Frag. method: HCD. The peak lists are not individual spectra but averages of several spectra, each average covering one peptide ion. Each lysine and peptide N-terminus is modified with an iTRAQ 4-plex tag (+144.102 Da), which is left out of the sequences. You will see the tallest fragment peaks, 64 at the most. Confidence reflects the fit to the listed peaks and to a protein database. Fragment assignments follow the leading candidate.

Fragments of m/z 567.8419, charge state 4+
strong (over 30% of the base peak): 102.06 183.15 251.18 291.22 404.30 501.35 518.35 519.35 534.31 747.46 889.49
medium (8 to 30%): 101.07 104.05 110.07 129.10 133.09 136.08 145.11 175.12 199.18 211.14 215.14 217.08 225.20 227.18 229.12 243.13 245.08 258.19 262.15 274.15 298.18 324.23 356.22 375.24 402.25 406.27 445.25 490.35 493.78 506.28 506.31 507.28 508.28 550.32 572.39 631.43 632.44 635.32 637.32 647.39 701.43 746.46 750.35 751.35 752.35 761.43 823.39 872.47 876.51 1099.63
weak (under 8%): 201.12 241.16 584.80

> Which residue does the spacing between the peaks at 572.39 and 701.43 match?
With a residue mass of 129.04, glutamate (E) matches the gap of 129.04.

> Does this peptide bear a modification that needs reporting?
The answer is no.

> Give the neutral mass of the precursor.
The calculation (m/z − 1.00728) × 4 returns 2267.338 Da.

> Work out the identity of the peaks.
y1 at 291.22 | y2 at 404.30 | y3 at 501.35 | y3^2+ at 251.18 | y4 at 572.39 | y5 at 701.43 | b1 at 274.15 | b3 at 534.31 | b4 at 647.39 | b5 at 761.43 | b6 at 889.49 | b8 at 1099.63 | b6-NH3 at 872.47 | a3 at 506.31 | int. PIL at 324.23 | int. LLE at 356.22 | imm(Q) at 101.07 | imm(E) at 102.06 | cleaved tag at 145.11

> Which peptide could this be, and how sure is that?
EIFLNQPILLELEAPIK
How sure: 99%

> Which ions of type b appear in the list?
b1, b3, b4, b5, b6 and b8.

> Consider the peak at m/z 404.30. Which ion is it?
The identity of the m/z 404.30 peak is y2: the last 2 residues (IK), charge 1+.